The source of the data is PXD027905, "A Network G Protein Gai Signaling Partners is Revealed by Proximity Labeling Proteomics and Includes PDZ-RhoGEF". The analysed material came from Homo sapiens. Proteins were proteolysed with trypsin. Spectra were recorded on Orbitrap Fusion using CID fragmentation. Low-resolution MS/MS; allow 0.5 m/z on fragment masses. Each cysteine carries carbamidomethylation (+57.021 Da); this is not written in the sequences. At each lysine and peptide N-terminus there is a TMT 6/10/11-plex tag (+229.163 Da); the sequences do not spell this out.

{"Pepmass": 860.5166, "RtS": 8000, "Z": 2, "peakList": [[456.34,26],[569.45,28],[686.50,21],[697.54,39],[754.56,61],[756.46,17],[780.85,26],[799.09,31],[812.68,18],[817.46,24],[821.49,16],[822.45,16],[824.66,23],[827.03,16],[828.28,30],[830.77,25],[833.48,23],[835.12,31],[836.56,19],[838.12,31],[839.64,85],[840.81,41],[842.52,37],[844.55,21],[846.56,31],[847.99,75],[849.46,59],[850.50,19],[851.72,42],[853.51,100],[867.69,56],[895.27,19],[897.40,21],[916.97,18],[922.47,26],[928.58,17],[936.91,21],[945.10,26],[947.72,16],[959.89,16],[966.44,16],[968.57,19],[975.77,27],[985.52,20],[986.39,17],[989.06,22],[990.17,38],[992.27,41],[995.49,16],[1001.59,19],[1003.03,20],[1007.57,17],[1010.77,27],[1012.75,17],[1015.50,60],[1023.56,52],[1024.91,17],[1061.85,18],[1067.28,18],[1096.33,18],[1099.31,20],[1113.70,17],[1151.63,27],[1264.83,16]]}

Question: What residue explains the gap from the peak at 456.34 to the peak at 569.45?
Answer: A residue mass of 113.08, that of leucine or isoleucine (L/I), matches the observed gap of 113.11.

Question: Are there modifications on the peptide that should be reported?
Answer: No, nothing to report.

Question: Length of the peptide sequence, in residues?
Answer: The peptide has 14 residues.

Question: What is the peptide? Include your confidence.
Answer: LLLQGLPPGTTPQR (99%)

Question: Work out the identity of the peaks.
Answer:
756.46: y7
853.51: y8
966.44: y9
1023.56: y10
1151.63: y11
1264.83: y12
456.34: b2
569.45: b3
697.54: b4
754.56: b5
867.69: b6
1061.85: b8
947.72: b7-NH3
839.64: a6
851.72: precursor-H2O 2+

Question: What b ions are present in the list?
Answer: b2, b3, b4, b5, b6 and b8.

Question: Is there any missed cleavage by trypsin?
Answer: No.

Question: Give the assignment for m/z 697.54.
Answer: The annotation at m/z 697.54 is b4, which stands for the first 4 residues (LLLQ), charge 1+.

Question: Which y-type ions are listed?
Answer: y7, y8, y9, y10, y11 and y12.